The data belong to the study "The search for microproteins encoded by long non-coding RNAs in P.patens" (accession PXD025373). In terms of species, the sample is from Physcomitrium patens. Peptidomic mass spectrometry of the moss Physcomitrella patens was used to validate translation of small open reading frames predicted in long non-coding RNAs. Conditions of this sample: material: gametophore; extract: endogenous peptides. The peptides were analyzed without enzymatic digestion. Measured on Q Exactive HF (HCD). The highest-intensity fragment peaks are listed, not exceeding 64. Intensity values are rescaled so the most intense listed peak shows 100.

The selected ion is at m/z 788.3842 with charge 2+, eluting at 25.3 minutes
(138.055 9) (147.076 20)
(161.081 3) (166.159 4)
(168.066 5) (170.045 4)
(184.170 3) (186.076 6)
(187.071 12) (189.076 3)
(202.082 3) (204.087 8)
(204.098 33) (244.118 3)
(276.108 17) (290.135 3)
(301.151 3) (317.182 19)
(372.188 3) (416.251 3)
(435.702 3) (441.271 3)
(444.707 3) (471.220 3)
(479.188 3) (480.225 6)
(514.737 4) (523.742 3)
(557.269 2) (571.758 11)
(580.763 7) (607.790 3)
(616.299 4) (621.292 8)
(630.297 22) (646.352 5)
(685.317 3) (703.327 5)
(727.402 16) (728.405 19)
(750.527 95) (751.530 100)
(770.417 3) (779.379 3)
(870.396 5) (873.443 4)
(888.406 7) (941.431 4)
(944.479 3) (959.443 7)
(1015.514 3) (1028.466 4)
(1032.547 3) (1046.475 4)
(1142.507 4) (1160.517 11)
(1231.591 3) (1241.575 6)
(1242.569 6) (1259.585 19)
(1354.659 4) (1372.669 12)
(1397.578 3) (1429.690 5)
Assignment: EDAKSTAGGAASNVLGQ, 99%
PTMs: none; Matched intensity: 46%; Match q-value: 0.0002; Neutral mass: 1574.754 Da; Order not shown by the fragments: E1-T6, G8-A10
Fragment assignments:
- y1+, 147.076
- y2-NH3+, 187.071
- internal SN, 202.082
- y2+, 204.098
- internal SNV, 301.151
- y3+, 317.182
- internal ASNV, 372.188
- y4+, 416.251
- b10-H2O++, 435.702
- b10++, 444.707
- b11-H2O++, 471.220
- b11++, 480.225
- b12-H2O++, 514.737
- b12++, 523.742
- b13-H2O++, 571.758
- b13++, 580.763
- b14-H2O++, 621.292
- b14++, 630.297
- b7-H2O+, 685.317
- b7+, 703.327
- precursor-H2O++, 779.379
- b10-H2O+, 870.396
- y10+, 873.443
- b10+, 888.406
- b11-H2O+, 941.431
- y11+, 944.479
- b11+, 959.443
- b12-H2O+, 1028.466
- b12+, 1046.475
- b13-H2O+, 1142.507
- b13+, 1160.517
- a14+, 1231.591
- b14-H2O+, 1241.575
- b14-NH3+, 1242.569
- b14+, 1259.585
- b15-H2O+, 1354.659
- b15+, 1372.669
- b16+, 1429.690